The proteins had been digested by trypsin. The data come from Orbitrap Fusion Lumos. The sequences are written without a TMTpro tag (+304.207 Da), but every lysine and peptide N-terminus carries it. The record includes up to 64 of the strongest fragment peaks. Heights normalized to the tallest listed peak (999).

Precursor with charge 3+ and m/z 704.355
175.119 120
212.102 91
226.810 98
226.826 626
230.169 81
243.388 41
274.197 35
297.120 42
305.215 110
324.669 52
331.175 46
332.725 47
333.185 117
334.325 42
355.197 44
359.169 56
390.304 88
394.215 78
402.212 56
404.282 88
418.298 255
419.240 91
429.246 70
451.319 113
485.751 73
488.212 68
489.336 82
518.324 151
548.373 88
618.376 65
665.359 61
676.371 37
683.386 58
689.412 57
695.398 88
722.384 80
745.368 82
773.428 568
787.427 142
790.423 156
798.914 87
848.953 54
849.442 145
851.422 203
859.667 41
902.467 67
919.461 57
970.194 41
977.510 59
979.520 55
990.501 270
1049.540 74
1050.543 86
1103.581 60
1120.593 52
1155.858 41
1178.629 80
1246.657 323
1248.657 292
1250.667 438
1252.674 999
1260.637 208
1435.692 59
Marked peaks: 175.119 (y_1), 305.215 (cleaved tag), 355.197 (PSAV internal), 359.169 (PNF internal), 402.212 (y_3-NH3), 404.282 (b_1), 419.240 (y_3), 488.212 (EPNF internal), 518.324 (b_2), 665.359 (b_3), 676.371 (y_6), 722.384 (b_4), 773.428 (y_7), 787.427 (b_5-CH4SO), 851.422 (b_5), 902.467 (y_8), 1049.540 (y_9), 1050.543 (y_9 M+1), 1260.637 (y_11), 1435.692 (b_10)
Peptide matches: {"VNM[Oxidation]GEPNFEPSAVPFR": "99%"}
Modifications: oxidation on M3
Chemical formula: C88[13C]7H144N22[15N]2O28S
Calculated mass: 2110.0478 Da
Measured neutral mass: 2110.043 Da
Order not fixed by the main ion series: P6-N7, S11-V13, P14-F15